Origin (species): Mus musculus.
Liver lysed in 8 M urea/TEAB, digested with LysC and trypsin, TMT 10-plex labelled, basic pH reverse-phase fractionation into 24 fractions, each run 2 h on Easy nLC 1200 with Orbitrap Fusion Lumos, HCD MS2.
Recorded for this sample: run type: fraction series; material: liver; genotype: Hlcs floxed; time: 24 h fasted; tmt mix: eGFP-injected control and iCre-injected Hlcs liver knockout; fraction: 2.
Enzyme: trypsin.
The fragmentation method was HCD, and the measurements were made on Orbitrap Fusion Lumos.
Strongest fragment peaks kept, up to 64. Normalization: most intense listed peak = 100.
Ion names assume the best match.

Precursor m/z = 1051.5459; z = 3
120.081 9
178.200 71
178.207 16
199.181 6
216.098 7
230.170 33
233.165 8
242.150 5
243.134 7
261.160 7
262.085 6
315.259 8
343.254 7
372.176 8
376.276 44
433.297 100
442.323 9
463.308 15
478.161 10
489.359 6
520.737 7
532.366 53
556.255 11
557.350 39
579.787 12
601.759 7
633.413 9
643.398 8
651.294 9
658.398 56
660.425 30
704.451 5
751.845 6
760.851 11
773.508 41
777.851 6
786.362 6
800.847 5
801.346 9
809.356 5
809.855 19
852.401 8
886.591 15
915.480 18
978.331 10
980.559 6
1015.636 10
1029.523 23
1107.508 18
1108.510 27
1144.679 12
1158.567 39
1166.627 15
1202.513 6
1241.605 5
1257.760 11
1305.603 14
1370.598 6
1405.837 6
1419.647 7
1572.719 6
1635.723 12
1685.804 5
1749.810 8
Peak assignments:
y1: 376.276
y2: 433.297
y3: 532.366
y4: 660.425
y5: 773.508
y6: 886.591
y7: 1015.636
y8: 1144.679
y9: 1257.760
b1: 343.254
b2: 442.323
b3: 557.350
b4: 658.398
b6: 915.480
b7: 1029.523
b8: 1158.567
b9: 1305.603
b10: 1419.647
b12: 1635.723
y4-NH3: 643.398
b9-CH4SO: 1241.605
a1: 315.259
internal NT: 216.098
internal IF-CO: 233.165
internal IQ: 242.150
internal LE: 243.134
internal IF: 261.160
internal M[Oxidation]N: 262.085
internal LEE: 372.176
internal M[Oxidation]NTD: 478.161
immonium F: 120.081
tag ion: 230.170
Match: [TMT6plex]-IVDTPC[Carbamidomethyl]NEM[Oxidation]NTDIFLEEIIQVGK[TMT6plex] [99%]
Formula: C132[13C]8H228N30[15N]2O45S2
Calculated monoisotopic mass: 3151.6187 Da
Matched intensity: 65%
Protein match: Probable aminopeptidase NPEPL1 (Npepl1, Q6NSR8)
Residues: 184-206